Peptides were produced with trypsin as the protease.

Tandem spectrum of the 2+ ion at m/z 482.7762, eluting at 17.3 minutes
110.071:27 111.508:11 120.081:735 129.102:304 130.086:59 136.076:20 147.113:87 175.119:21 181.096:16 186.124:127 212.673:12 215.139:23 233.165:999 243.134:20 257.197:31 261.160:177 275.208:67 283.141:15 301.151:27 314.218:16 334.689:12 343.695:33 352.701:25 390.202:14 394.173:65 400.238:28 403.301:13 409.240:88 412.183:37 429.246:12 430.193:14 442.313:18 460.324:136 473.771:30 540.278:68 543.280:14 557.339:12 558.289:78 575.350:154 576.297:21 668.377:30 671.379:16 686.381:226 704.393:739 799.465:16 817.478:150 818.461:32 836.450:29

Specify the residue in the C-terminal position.
Lysine, K.

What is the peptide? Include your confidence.
FIEDGKKK
Reliability: 0.99

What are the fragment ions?
233.165: a2, 704.393: y6, 120.081: imm. F, 129.102: y1-H2O, 686.381: y6-H2O, 261.160: b2, 575.350: y5, 817.478: y7, 460.324: y4, 186.124: int GK, 409.240: y7 2+, 147.113: y1, 275.208: y2, 130.086: y1-NH3, 343.695: y6-H2O 2+, 257.197: y2-H2O, 473.771: precursor-H2O 2+, 400.238: y7-H2O 2+, 301.151: int DGK, 352.701: y6 2+, 215.139: int IE-CO, 243.134: int IE, 442.313: y4-H2O, 799.465: y7-H2O, 314.218: int GKK, 390.202: b3, 430.193: int EDGK, 403.301: y3, 557.339: y5-H2O, 429.246: int DGKK